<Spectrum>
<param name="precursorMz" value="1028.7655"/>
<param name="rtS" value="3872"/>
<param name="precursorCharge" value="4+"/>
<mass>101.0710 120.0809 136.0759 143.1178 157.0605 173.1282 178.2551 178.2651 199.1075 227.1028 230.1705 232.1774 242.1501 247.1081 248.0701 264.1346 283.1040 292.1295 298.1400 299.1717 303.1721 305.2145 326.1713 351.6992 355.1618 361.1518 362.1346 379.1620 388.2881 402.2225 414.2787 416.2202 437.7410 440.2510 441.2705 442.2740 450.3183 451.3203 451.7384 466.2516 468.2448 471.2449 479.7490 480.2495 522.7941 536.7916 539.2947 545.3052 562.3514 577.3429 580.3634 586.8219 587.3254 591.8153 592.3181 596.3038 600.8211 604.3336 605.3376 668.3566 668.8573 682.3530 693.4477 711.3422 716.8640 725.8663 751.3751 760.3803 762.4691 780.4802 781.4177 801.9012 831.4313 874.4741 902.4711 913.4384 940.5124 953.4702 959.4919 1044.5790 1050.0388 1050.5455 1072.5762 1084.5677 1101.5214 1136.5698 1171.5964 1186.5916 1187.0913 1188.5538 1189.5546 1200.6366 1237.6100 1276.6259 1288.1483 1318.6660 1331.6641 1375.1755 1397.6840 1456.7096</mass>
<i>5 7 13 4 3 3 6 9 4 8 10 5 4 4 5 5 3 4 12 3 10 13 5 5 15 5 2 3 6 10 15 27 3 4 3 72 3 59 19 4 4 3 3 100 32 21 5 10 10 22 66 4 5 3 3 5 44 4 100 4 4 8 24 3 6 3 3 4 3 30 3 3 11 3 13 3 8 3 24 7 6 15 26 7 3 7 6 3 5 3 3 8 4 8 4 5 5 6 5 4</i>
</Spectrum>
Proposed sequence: [+304.2071]-HYPEAGIQYSSTTTGDGRPLDIEFSGSC[+57.0215]SLEK[+304.2071] via the M+1 peak
Posterior probability: 0.30
Measured neutral mass: 4111.033 Da (M+1 peak)
Interpreted peaks:
480.2495 → b6²⁺
605.3376 → b2
442.2740 → b1
580.3634 → y2
451.3203 → y1
600.8211 → b8²⁺
780.4802 → y4
416.2202 → b4²⁺
1072.5762 → b7
959.4919 → b6
693.4477 → y3
577.3429 → a2
536.7916 → b7²⁺
451.7384 → b5²⁺
1050.5455 → y16²⁺ isotope
355.1618 → internal PEAG
414.2787 → a1
305.2145 → whole tag
136.0759 → immonium Y
902.4711 → b5
298.1400 → internal PEA
831.4313 → b4
303.1721 → b2²⁺
562.3514 → y2-H2O
227.1028 → internal PE
940.5124 → y5
1200.6366 → b8
682.3530 → b9²⁺
1084.5677 → y7
1044.5790 → a7
120.0809 → immonium F
1050.0388 → y16²⁺
716.8640 → b10-H2O²⁺
1171.5964 → y8
101.0710 → immonium Q
326.1713 → internal PLD
264.1346 → internal QY-CO
596.3038 → internal PEAGIQ
1318.6660 → y9
248.0701 → internal SC[+57.0215]
351.6992 → b3²⁺
1187.0913 → y19²⁺ isotope
587.3254 → b2-H2O
361.1518 → internal C[+57.0215]SL
199.1075 → internal PE-CO
760.3803 → b11-H2O²⁺
292.1295 → internal QY
468.2448 → internal PEAGI
242.1501 → internal IQ
299.1717 → internal GIQ
379.1620 → internal QYS
1186.5916 → y19²⁺
592.3181 → b8-H2O²⁺ isotope
874.4741 → a5
591.8153 → b8-H2O²⁺
725.8663 → b10²⁺
762.4691 → y4-H2O
471.2449 → b6-H2O²⁺

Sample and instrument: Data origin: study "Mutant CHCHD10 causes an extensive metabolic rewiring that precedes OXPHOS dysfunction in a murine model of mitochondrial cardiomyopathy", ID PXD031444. Sampled organism(s): Mus musculus. Sample details: material: heart. Proteins were subjected to digestion with trypsin. Which instrument and fragmentation? Orbitrap Fusion Lumos and HCD.